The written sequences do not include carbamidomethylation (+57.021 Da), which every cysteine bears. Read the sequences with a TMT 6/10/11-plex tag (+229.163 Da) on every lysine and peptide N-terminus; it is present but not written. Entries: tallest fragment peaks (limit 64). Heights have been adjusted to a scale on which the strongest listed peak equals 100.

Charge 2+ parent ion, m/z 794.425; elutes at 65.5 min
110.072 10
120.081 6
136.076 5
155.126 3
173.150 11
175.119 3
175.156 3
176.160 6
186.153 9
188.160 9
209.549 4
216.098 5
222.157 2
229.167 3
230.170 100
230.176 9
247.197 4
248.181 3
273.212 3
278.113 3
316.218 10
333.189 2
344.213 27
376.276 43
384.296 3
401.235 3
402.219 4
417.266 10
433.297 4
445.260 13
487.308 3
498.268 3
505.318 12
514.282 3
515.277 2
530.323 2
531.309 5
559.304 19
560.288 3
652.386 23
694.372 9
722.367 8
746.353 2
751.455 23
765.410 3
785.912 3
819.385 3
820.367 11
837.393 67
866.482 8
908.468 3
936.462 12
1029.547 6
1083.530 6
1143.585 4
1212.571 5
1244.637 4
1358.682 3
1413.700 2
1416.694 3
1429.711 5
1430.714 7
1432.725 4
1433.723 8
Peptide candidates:
1. NTNYDVFEK (0.99)
Calculated mass: 1586.8346 Da
Explained intensity: 76%
Backbone bonds with an ion: 8 of 8
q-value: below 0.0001
Taxon: Homo sapiens
Measured neutral mass: 1586.835 Da
Order taken from the database: none
Identified fragments: y1 376.276; y2 505.318; y3 652.386; y4 751.455; y5 866.482; y6 1029.547; y6++ 515.277; y7 1143.585; y8 1244.637; b1 344.213; b2 445.260; b3 559.304; b4 722.367; b5 837.393; b6 936.462; b7 1083.530; b8 1212.571; y2-H2O 487.308; b5-H2O 819.385; b5-NH3 820.367; a1 316.218; a2 417.266; a3 531.309; a4 694.372; a6 908.468; precursor-NH3++ 785.912; int. TN 216.098; int. NY 278.113; imm F 120.081; imm Y 136.076; whole tag 230.170

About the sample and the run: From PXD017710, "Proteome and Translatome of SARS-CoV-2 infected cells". Sample origin: Homo sapiens. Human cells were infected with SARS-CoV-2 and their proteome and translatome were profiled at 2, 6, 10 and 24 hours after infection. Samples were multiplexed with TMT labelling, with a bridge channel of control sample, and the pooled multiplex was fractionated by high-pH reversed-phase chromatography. Sample details: run type: fraction series; material: cells; fraction: 3. Digestion: trypsin. MS/MS on Q Exactive HF, fragmentation by HCD.